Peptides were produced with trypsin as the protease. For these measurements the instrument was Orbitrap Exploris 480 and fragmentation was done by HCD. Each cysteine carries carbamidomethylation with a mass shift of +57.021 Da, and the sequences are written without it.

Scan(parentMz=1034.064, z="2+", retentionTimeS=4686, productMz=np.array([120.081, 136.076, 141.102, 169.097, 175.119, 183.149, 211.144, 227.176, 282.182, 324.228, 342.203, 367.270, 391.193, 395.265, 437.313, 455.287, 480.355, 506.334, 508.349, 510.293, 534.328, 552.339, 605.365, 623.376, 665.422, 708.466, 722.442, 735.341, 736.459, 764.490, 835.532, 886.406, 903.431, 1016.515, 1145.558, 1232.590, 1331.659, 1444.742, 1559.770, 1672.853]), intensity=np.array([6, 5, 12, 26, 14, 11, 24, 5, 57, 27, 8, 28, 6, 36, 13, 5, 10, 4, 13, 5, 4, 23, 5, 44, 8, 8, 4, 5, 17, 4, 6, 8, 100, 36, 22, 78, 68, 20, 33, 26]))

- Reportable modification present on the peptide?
  Nope.

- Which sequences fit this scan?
  1. APLILDIVSEIPAGTWSER (0.99)

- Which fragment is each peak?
  141.102 a2, 169.097 b2, 175.119 y1, 183.149 int PL-CO, 211.144 int PL, 227.176 int LI, 282.182 b3, 324.228 int PLI, 342.203 int ILD, 367.270 a4, 391.193 y3, 395.265 b4, 437.313 int PLIL, 455.287 int LILD, 480.355 a5, 508.349 b5, 552.339 int PLILD, 605.365 b6-H2O, 623.376 b6, 665.422 int PLILDI, 708.466 a7, 735.341 y6, 736.459 b7, 835.532 b8, 886.406 y8-NH3, 903.431 y8, 1016.515 y9, 1145.558 y10, 1232.590 y11, 1331.659 y12, 1444.742 y13, 1559.770 y14, 1672.853 y15

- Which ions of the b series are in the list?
  b2, b3, b4, b5, b6, b7 and b8.

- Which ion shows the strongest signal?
  The ion y8 gives the peak at m/z 903.431; it corresponds to the last 8 residues (PAGTWSER), charge 1+.

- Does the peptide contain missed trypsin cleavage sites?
  Missed cleavages: none.